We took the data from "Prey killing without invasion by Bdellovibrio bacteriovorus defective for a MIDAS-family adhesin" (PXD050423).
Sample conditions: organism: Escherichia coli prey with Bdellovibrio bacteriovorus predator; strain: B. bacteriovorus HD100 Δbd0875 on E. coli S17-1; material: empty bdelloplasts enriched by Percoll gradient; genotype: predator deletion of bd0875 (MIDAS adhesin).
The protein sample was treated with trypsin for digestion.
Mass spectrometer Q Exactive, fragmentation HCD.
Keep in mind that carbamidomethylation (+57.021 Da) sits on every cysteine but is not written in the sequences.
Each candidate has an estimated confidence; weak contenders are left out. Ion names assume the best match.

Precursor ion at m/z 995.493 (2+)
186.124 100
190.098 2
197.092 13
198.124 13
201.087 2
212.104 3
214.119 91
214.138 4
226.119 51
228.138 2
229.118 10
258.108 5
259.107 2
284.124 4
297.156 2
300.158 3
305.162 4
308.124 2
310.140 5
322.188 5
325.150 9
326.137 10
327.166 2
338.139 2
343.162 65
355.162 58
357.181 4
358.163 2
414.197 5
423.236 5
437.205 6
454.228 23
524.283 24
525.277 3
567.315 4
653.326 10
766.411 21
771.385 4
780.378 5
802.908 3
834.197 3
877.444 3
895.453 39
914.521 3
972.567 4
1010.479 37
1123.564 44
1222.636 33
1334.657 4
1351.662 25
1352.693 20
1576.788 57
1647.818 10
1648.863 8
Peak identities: 322.188 is y2 +FR, 423.236 is y3 +T, 524.283 is y4 +T, 653.326 is y5 +E, 766.411 is y6 +L, 895.453 is y7 +E, 1010.479 is y8 +D, 1123.564 is y9 +I, 1222.636 is y10 +V, 1576.788 is y13 +PQE, 1647.818 is y14 +A, 214.119 is b2 +NV, 343.162 is b3 +E, 414.197 is b4 +A, 305.162 is y2-NH3, 877.444 is y7-H2O, 1334.657 is y11-NH3, 780.378 is y13-NH3^2+, 197.092 is b2-NH3, 325.150 is b3-H2O, 326.137 is b3-NH3, 186.124 is a2, 198.124 is int(PQ-CO), 201.087 is int(EA), 226.119 is int(PQ), 229.118 is int(VE), 258.108 is int(QE), 297.156 is int(APQ), 300.158 is int(VEA), 355.162 is int(PQE), 358.163 is int(IDE), 454.228 is int(PQEV), 567.315 is int(PQEVI)
Putative peptide: NVEAPQEVIDELETTFR
Estimated confidence: firm
Mods: none | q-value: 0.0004 | Measured neutral mass: 1988.971 Da | Termini: one end was not made by the enzyme